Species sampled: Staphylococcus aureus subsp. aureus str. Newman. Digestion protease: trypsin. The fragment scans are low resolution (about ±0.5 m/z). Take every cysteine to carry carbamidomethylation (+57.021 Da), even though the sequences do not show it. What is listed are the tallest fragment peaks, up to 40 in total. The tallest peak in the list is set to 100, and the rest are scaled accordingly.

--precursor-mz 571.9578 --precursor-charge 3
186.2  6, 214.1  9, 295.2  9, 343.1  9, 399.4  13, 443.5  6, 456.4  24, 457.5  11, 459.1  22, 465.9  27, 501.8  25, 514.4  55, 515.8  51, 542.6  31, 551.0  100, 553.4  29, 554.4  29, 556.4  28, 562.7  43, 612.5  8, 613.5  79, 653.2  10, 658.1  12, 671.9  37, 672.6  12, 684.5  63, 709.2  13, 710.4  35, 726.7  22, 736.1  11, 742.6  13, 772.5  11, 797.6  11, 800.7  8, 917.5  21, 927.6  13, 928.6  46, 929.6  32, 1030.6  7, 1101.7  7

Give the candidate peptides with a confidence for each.
M(+15.99)FNEK(+8.01)DQLAVDTLR(+10.01), confident, 99%

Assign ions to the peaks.
295.2 → b2
343.1 → y6++
399.4 → y3
514.4 → y4
515.8 → b8++
542.6 → b9-H2O++
613.5 → y5
684.5 → y6
709.2 → b12++
710.4 → y12++
797.6 → y7
917.5 → b7
1030.6 → b8
1101.7 → b9

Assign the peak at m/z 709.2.
Peak m/z 709.2 -> b12++: the first 12 residues (MFNEKDQLAVDT), charge 2+.

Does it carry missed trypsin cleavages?
No, none.

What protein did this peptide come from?
Transketolase (tkt, P66962), residues 1 to 14.